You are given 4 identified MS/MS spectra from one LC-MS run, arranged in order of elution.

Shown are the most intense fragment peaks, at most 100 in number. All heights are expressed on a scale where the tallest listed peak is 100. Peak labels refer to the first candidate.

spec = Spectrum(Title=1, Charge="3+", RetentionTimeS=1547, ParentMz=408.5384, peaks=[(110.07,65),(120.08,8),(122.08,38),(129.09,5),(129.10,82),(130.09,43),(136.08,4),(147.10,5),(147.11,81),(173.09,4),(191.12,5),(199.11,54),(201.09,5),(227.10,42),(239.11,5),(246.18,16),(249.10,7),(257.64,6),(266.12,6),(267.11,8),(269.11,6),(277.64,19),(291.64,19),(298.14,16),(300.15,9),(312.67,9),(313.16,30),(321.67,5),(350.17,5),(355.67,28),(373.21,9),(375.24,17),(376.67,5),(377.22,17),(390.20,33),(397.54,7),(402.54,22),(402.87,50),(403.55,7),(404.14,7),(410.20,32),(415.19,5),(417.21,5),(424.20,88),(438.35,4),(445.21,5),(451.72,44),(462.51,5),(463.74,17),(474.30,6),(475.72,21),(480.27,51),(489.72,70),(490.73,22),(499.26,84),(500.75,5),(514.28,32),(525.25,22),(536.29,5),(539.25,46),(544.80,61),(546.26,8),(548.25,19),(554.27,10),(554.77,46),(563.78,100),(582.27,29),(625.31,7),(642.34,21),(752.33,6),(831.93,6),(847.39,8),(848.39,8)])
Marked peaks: 147.11 = y1, 246.18 = y2, 377.22 = y3, 514.28 = y4, 257.64 = y4 2+, 642.34 = y5, 321.67 = y5 2+, 390.20 = y6 2+, 463.74 = y7 2+, 499.26 = y8 2+, 563.78 = y9 2+, 227.10 = b2, 298.14 = b3, 445.21 = b4, 582.27 = b5, 291.64 = b5 2+, 355.67 = b6 2+, 847.39 = b7, 424.20 = b7 2+, 489.72 = b8 2+, 539.25 = b9 2+, 129.10 = y1-H2O, 130.09 = y1-NH3, 625.31 = y5-NH3, 313.16 = y5-NH3 2+, 554.77 = y9-H2O 2+, 415.19 = b7-H2O 2+, 199.11 = a2, 554.27 = a5, 402.54 = precursor-H2O 3+, 402.87 = precursor-NH3 3+, 173.09 = internal EA-CO, 201.09 = internal EA, 266.12 = internal HQ, 269.11 = internal HM, 110.07 = immonium H, 120.08 = immonium F
Peptide call: PEAFHQHMVK
Conf.: confident
Backbone bonds with an ion: 9 of 9

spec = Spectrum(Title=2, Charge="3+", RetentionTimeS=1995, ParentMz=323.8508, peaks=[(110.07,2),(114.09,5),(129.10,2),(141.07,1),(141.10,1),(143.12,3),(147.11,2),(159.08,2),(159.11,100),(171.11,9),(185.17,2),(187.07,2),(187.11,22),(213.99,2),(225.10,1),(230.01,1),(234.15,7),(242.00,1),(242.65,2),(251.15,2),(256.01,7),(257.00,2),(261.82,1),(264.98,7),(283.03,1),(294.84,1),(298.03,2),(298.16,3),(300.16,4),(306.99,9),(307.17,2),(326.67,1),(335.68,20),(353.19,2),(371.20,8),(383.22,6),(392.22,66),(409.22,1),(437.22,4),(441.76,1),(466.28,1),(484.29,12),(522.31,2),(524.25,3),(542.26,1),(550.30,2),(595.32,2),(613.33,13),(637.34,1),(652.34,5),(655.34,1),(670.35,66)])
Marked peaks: 147.11 = y1, 234.15 = y2, 371.20 = y3, 484.29 = y4, 242.65 = y4 2+, 613.33 = y5, 307.17 = y5 2+, 670.35 = y6, 335.68 = y6 2+, 392.22 = y7 2+, 261.82 = y7 3+, 441.76 = y8 2+, 294.84 = y8 3+, 187.11 = b2, 129.10 = y1-H2O, 353.19 = y3-H2O, 466.28 = y4-H2O, 595.32 = y5-H2O, 298.16 = y5-H2O 2+, 652.34 = y6-H2O, 326.67 = y6-H2O 2+, 383.22 = y7-H2O 2+, 159.11 = a2, 143.12 = internal LG-CO, 159.08 = internal GE-CO, 171.11 = internal LG, 187.07 = internal GE, 225.10 = internal HS, 251.15 = internal LH, 300.16 = internal LGE, 437.22 = internal GELH, 110.07 = immonium H
Peptide call: SVLGELHSK
Conf.: confident
Backbone bonds with an ion: 8 of 8

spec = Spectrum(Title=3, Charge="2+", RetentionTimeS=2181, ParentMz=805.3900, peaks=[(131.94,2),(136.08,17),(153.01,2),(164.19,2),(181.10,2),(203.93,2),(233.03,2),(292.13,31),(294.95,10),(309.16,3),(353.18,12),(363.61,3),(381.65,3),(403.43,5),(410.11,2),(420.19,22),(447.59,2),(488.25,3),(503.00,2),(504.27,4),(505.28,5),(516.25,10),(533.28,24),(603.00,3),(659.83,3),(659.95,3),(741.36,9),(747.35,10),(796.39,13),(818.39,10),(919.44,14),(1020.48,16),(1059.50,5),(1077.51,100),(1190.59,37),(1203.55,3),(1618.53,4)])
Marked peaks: 504.27 = y4, 747.35 = y6, 818.39 = y7, 919.44 = y8, 1020.48 = y9, 1077.51 = y10, 1190.59 = y11, 659.83 = y12 2+, 741.36 = y13 2+, 292.13 = b3, 420.19 = b4, 533.28 = b5, 1059.50 = y10-H2O, 516.25 = b5-NH3, 1203.55 = b12-H2O, 505.28 = a5, 796.39 = precursor-H2O 2+, 136.08 = immonium Y
Peptide call: GAYQIGTTANEDLEK
Conf.: confident
Backbone bonds with an ion: 9 of 14

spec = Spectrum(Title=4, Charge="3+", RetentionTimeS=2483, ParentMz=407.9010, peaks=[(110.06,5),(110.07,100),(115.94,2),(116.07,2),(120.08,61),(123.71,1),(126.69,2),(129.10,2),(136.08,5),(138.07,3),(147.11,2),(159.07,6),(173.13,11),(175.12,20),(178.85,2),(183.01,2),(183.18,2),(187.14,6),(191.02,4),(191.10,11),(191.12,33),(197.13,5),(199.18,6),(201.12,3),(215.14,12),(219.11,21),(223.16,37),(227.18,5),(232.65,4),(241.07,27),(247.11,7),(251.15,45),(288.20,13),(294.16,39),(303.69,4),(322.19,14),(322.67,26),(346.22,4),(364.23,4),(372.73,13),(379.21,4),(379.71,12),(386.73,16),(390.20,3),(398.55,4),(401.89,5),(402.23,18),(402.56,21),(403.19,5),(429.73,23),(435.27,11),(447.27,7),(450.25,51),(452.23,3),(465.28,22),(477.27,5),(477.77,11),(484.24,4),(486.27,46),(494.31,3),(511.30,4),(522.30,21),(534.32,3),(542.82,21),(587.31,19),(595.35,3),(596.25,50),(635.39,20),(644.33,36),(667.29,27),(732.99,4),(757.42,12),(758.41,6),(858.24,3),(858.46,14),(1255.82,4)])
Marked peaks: 175.12 = y1, 322.19 = y2, 450.25 = y3, 587.31 = y4, 294.16 = y4 2+, 644.33 = y5, 322.67 = y5 2+, 757.42 = y6, 379.21 = y6 2+, 858.46 = y7, 429.73 = y7 2+, 486.27 = y8 2+, 542.82 = y9 2+, 251.15 = b2, 364.23 = b3, 465.28 = b4, 635.39 = b6, 386.73 = b7 2+, 477.27 = y8-H2O 2+, 346.22 = b3-H2O, 447.27 = b4-H2O, 223.16 = a2, 401.89 = precursor-H2O 3+, 402.23 = precursor-NH3 3+, 187.14 = internal LT-CO, 197.13 = internal LT-H2O, 199.18 = internal LL-CO, 215.14 = internal LT, 227.18 = internal LL, 110.07 = immonium H, 120.08 = immonium F, 402.56 = precursor-NH3 3+ M+1
Peptide call: HLLTLGHQFR
Conf.: confident
Backbone bonds with an ion: 9 of 9

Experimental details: The biological material was derived from Homo sapiens. The spectra were recorded with HCD fragmentation.